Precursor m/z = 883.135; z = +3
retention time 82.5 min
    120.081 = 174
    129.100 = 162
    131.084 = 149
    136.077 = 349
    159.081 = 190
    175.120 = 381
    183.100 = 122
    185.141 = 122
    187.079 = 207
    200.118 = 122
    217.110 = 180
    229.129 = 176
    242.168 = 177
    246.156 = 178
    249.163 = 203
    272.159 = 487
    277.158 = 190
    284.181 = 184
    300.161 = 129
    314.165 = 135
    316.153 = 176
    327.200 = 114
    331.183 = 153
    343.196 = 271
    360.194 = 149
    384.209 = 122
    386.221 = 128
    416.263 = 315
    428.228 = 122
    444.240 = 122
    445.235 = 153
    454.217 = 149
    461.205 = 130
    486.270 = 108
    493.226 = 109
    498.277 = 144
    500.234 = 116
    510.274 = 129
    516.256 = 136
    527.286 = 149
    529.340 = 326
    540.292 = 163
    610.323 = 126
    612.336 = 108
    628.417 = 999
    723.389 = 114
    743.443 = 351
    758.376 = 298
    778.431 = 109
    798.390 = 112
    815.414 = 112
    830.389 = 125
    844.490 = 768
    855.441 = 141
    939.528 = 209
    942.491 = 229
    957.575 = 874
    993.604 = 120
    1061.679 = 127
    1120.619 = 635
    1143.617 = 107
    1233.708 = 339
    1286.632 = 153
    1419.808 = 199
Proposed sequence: SALAELKSDNAQGELYLTDVLGIAR (confidence 0.99)
Mods: none
Formula: C115H191N31O40
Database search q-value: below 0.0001
Neutral mass: 2646.383 Da
Order not fixed by the main ion series: S1-L3, E5-Q12, G13-E14, L15-Y16, G22-I23
Annotation: 136.077 imm(Y) | 175.120 y1 | 200.118 y4-NH3(2+) | 229.129 y2-NH3 | 246.156 y2 | 272.159 b3 | 316.153 internal TDV | 343.196 b4 | 416.263 y4 | 529.340 y5 | 628.417 y6 | 743.443 y7 | 844.490 y8 | 957.575 y9 | 1233.708 y11 | 1419.808 y13

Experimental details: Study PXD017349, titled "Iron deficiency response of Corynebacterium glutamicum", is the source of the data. Derived from Corynebacterium glutamicum ATCC 13032. Sample details: strain: ATCC 13032; genotype: wild type; material: cells; medium: glucose minimal medium; time: late exponential phase; treatment: regular iron; dose: 36 µM iron. Digestion of the proteins employed trypsin. Instrument of acquisition: TripleTOF 6600.